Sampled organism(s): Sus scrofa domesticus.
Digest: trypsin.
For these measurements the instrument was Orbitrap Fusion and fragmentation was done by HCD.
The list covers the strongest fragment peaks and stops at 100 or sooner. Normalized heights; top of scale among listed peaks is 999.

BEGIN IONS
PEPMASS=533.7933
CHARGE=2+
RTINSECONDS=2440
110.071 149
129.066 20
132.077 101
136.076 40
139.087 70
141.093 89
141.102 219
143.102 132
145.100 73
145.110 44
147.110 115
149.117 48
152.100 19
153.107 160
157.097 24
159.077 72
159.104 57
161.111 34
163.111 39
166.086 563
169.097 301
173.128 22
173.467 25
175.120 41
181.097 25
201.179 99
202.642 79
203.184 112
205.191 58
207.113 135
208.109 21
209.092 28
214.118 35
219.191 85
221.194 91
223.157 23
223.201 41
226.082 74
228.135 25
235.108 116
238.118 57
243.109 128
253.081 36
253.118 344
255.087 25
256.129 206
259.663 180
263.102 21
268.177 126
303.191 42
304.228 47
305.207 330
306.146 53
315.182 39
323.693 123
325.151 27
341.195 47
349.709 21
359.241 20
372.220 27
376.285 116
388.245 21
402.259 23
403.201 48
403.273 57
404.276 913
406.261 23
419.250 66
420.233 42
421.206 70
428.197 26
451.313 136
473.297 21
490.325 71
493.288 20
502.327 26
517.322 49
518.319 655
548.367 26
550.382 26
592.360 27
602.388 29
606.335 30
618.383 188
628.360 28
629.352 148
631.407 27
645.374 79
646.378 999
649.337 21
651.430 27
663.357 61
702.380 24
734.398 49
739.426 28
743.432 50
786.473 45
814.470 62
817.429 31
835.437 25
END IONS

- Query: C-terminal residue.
  F (phenylalanine).

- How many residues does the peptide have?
  The peptide is 7 residues long.

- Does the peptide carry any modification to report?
  Yes. Modification list: an iTRAQ 8-plex tag on the N-terminus.

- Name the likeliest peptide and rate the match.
  (itraq8)-VNQPASF
Certainty: 98%
Other possibilities: n/a

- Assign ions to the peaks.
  {"166.086": "y1", "253.118": "y2", "421.206": "y4", "404.276": "b1", "518.319": "b2", "646.378": "b3", "743.432": "b4", "814.470": "b5", "235.108": "y2-H2O", "306.146": "y3-H2O", "403.201": "y4-H2O", "628.360": "b3-H2O", "629.352": "b3-NH3", "376.285": "a1", "490.325": "a2", "618.383": "a3", "786.473": "a5", "141.102": "int. PA-CO", "159.077": "int. AS", "169.097": "int. PA", "238.118": "int. PAS-H2O", "243.109": "int. NQ", "256.129": "int. PAS"}